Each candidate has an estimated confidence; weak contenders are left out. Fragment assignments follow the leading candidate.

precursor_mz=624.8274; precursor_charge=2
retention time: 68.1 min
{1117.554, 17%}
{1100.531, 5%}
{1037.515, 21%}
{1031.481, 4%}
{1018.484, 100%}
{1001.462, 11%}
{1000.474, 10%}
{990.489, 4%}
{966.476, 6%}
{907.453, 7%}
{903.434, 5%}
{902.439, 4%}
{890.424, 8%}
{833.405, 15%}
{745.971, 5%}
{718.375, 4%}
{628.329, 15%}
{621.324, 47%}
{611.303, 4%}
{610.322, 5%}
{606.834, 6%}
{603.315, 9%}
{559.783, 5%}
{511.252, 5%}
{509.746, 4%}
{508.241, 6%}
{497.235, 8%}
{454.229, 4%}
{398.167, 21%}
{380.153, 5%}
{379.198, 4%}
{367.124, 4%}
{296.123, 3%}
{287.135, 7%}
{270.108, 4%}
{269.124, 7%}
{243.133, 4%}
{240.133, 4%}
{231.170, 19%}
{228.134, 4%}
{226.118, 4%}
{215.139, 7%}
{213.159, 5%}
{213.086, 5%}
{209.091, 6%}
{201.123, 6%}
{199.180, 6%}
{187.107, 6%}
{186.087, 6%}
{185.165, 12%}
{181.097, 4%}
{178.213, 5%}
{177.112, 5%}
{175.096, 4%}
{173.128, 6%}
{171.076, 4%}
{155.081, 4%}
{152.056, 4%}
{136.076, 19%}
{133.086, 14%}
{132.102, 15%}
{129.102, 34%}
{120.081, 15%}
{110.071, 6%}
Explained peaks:
ion	m/z
y(1)	132.102
y(2)	231.170
y(6)	628.329
b(3)	379.198
b(4)	508.241
b(5)	621.324
b(6)	718.375
b(7)	833.405
b(8)	890.424
b(9)	1018.484
b(9)++	509.746
b(10)	1117.554
y(2)-H2O	213.159
y(6)-H2O	610.322
y(6)-NH3	611.303
b(5)-H2O	603.315
b(9)-H2O	1000.474
b(9)-NH3	1001.462
b(10)-NH3	1100.531
a(9)	990.489
int(GQ)	186.087
int(PD)	213.086
int(EL-CO)	215.139
int(QV)	228.134
int(EL)	243.133
int(PDG)	270.108
int(PDGQ)	398.167
int(PDGQV)	497.235
imm Y	136.076
Ranked matches:
1) KSYELPDGQVI (99%)
Modifications: none; Theoretical neutral mass: 1247.6398 Da; Mass error: +0.4 ppm; Matched intensity: 61%; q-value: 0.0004; Order not shown by the fragments: K1-Y3

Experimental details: organism=Homo sapiens. The study maps HLA class I peptides presented by primary hepatocytes isolated from liver tissue of patients with HBV infection and/or hepatocellular carcinoma, to find HBV-derived and tumour-associated antigen peptides for immunotherapy. Hepatocytes from tumour-free and tumour tissues were isolated without perfusion, HLA-I complexes were immunoprecipitated, and the eluted peptides were identified by LC-MS/MS. Experimental condition: extract: HLA-I bound peptides (immunoprecipitation). No protease was added before measurement. Data were collected with HCD fragmentation on Orbitrap Fusion Lumos.